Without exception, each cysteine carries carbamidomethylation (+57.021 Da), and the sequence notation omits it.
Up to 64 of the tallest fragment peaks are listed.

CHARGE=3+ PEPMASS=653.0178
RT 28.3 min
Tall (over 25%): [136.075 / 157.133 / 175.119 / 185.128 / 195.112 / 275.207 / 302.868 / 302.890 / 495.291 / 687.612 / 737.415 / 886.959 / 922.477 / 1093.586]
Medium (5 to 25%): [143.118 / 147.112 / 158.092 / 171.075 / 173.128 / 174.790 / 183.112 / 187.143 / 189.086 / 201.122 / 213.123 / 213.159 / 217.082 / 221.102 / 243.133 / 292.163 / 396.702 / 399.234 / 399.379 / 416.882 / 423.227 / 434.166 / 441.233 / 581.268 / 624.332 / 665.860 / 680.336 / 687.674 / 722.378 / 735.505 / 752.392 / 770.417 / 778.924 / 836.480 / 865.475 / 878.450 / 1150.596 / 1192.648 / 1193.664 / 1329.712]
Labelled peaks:
- y1 +K, 147.112
- y2 +K, 275.207
- y4 +GY, 495.291
- y5 +E, 624.332
- y6 +L, 737.415
- y7 +V, 836.480
- y9 +QE, 1093.586
- y10 +V, 1192.648
- y11 +H, 1329.712
- y12++ +N, 722.378
- y13++ +L, 778.924
- y15++ +SE, 886.959
- y16++ +A, 922.477
- b2 +LA, 185.128
- y13-NH3++, 770.417
- y15-NH3++, 878.450
- a2, 157.133
- int. SE-CO, 189.086
- int. VL, 213.159
- int. SE, 217.082
- int. EL, 243.133
- int. YK, 292.163
- imm Y, 136.075
Match: LASELNHVQEVLEGYKK
Reliability: 99%
Could also be: none
Modifications: none
Chemical formula: C87H141N23O28
Error: -0.0 ppm
Backbone bonds with an ion: 13 of 16
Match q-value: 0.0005
Precursor neutral mass: 1956.032 Da

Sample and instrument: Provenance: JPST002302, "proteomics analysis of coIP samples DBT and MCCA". Sample from Mus musculus. Conditions of this sample: genotype: wild type; treatment: anti-MCCA antibody pull-down. Protease used: trypsin. The spectra come from Q Exactive, and fragmentation was by HCD.